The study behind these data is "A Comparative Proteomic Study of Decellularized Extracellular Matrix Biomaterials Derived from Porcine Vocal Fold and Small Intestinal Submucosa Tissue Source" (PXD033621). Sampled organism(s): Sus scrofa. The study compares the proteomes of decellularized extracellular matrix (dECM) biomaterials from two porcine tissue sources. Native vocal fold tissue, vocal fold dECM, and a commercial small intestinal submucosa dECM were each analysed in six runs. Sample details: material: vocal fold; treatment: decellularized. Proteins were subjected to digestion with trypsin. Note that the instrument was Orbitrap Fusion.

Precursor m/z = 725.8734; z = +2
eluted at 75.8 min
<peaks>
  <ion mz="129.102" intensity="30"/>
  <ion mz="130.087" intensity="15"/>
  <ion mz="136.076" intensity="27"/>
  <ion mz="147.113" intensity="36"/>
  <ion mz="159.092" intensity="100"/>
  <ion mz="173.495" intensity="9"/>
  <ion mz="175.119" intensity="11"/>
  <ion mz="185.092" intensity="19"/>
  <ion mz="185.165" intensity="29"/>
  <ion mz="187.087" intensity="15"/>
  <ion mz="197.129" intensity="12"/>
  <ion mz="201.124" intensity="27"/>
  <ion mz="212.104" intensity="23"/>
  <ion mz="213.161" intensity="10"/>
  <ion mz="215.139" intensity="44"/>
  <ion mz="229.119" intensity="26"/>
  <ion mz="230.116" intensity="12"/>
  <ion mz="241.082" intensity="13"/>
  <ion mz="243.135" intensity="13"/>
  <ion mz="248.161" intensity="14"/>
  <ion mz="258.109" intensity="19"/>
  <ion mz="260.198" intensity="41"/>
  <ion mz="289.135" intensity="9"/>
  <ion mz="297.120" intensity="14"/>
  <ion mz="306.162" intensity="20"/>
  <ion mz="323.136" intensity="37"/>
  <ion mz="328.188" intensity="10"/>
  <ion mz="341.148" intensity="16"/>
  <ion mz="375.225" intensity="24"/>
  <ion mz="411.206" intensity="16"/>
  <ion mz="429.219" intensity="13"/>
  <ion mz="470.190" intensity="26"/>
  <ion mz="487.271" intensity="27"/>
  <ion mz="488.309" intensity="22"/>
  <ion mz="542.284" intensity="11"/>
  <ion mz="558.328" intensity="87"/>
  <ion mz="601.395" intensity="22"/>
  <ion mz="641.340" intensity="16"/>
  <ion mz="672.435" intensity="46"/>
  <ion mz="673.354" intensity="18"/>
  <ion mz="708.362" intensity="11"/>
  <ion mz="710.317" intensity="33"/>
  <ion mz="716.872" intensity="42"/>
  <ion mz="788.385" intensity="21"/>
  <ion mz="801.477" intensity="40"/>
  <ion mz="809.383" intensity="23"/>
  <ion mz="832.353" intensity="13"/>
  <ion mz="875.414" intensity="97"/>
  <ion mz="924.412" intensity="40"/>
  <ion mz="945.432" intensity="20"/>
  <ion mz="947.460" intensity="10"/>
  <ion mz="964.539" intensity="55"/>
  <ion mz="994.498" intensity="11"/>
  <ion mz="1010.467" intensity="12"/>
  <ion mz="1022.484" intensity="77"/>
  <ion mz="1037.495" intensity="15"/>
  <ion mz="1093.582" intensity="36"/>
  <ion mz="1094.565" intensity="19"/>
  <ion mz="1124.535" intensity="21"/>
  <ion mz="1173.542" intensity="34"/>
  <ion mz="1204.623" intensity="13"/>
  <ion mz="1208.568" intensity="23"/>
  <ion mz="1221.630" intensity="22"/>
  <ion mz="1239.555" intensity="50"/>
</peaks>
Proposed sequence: QTQEYEALLN(+0.98)IK
Probability correct: 0.99
PTMs: deamidation on N10
Elemental formula: C64H103N15O23
Mass error: -2.0 ppm
Cleavages seen: 10 of 11
From protein: Keratin 18 (KRT18, A0A5G2RBD3)
Residues the ladder does not order: Q1-T2
Explained peaks:
* 129.102 = y1-18
* 130.087 = y1-17
* 136.076 = immonium Y
* 147.113 = y1
* 212.104 = b2-18
* 230.116 = b2
* 260.198 = y2
* 341.148 = b3-17
* 375.225 = y3
* 470.190 = b4-17
* 488.309 = y4
* 601.395 = y5
* 672.435 = y6
* 716.872 = p-18(2+)
* 801.477 = y7
* 832.353 = b7-18
* 945.432 = b8-18
* 964.539 = y8
* 1093.582 = y9
* 1173.542 = b10-18
* 1204.623 = y10-17
* 1221.630 = y10